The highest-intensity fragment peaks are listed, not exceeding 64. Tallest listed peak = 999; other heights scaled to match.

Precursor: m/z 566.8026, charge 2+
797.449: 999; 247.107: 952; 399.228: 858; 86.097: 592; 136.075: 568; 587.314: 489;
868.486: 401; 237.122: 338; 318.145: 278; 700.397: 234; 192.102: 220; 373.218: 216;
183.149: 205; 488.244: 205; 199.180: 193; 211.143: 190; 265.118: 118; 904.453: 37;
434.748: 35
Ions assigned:
- y3, 373.218
- y4, 488.244
- y5, 587.314
- y6, 700.397
- y7, 797.449
- y7^2, 399.228
- y8, 868.486
- y8^2, 434.748
- b2, 265.118
- b2-H2O, 247.107
- b3-H2O, 318.145
- a2, 237.122
- int(PL-CO), 183.149
- int(PL), 211.143
- imm. L/I, 86.097
- imm. Y, 136.075
Assignment: YTAPLVDTPR 99%
Modified residues: none
Monoisotopic mass: 1131.5924 Da
Explained intensity: 94%
Bonds covered: 6 of 9
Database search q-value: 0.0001

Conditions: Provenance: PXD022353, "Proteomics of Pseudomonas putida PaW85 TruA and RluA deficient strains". Sample organism: Pseudomonas putida KT2440. Conditions of this sample: strain: PaW85 (KT2440 isogenic); material: whole cells; genotype: wild type; medium: M9 glucose + casamino acids; time: mid-log phase. The proteins were cleaved with trypsin. The data come from LTQ Orbitrap XL.